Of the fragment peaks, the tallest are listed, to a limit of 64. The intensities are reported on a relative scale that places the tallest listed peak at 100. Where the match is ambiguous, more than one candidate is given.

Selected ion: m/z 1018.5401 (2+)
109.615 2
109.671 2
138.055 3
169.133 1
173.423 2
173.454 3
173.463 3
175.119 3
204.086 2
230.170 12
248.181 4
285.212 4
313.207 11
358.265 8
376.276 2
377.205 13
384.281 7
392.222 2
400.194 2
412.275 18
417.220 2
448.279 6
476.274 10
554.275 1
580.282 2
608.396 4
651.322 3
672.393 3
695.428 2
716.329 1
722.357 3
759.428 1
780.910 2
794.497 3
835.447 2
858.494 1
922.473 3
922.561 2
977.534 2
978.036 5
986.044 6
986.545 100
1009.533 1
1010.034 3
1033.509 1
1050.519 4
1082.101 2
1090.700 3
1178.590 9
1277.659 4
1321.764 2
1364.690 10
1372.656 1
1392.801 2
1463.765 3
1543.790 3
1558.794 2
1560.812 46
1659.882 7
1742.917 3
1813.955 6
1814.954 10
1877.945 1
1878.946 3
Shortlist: {"(tmt)-M(ox)VPVSVQQSLAAYNQR": "99%"}
PTMs: a TMT 6/10/11-plex tag on the N-terminus and oxidation on M1
Share of listed intensity explained: 73%
Backbone bonds with an ion: 14 of 15
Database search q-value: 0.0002
Source protein: Programmed cell death 6-interacting protein (PDCD6IP, Q8WUM4)
Protein positions: 358-373
Taxon: Homo sapiens
Peak identities:
| m/z | ion |
|---|---|
| 175.119 | y1 |
| 230.170 | tag ion |
| 377.205 | b1 |
| 400.194 | y3-NH3 |
| 412.275 | b2-CH4SO |
| 417.220 | y3 |
| 448.279 | a2 |
| 476.274 | b2 |
| 580.282 | y4 |
| 608.396 | b4-CH4SO |
| 651.322 | y5 |
| 672.393 | b4 |
| 695.428 | b5-CH4SO |
| 722.357 | y6 |
| 759.428 | b5 |
| 780.910 | y14 2+ |
| 794.497 | b6-CH4SO |
| 835.447 | y7 |
| 858.494 | b6 |
| 922.473 | y8 |
| 922.561 | b7-CH4SO |
| 986.545 | b7 |
| 1009.533 | precursor-H2O 2+ |
| 1010.034 | precursor-NH3 2+ |
| 1033.509 | y9-NH3 |
| 1178.590 | y10 |
| 1277.659 | y11 |
| 1321.764 | b11-CH4SO |
| 1364.690 | y12 |
| 1392.801 | b12-CH4SO |
| 1463.765 | y13 |
| 1543.790 | y14-NH3 |
| 1560.812 | y14 |
| 1659.882 | y15 |

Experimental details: The sample was prepared from Homo sapiens. Recorded for this sample: material: sperm from semen; clinical group: normal. Proteins were cut into peptides with trypsin. Instrument: Orbitrap Fusion; fragmentation: HCD.